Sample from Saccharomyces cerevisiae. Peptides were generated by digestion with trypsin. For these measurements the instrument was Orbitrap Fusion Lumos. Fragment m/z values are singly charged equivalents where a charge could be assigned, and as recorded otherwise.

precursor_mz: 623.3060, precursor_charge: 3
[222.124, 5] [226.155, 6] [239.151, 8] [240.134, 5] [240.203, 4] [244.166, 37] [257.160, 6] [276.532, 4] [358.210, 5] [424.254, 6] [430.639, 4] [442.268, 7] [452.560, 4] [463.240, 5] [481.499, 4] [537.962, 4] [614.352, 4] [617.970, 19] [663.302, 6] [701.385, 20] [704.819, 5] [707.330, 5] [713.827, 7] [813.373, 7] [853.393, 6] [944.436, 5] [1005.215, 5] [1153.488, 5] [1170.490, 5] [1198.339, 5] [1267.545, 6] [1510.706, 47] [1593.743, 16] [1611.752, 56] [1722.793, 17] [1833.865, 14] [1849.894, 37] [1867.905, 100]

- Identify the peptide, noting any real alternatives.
  KQTPTEEESHSATPTPK - 99%

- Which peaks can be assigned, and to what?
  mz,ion
244.166,y2
442.268,y4
614.352,y6
701.385,y7
463.240,y9²⁺
707.330,y13²⁺
1510.706,y14
1611.752,y15
257.160,b2
358.210,b3
663.302,b12²⁺
713.827,b13²⁺
226.155,y2-H2O
424.254,y4-H2O
1593.743,y15-H2O
1722.793,y16-NH3
239.151,b2-H2O
240.134,b2-NH3
704.819,b13-H2O²⁺
1867.905,precursor

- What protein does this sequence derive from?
  Protein PSP2 (PSP2, P50109), residues 296 to 312.

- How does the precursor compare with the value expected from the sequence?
  Error +0.1 ppm vs. calculated m/z 623.3059.

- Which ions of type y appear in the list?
  y2, y4, y6, y7, y9, y13, y14 and y15.

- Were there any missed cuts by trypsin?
  1, located after K1.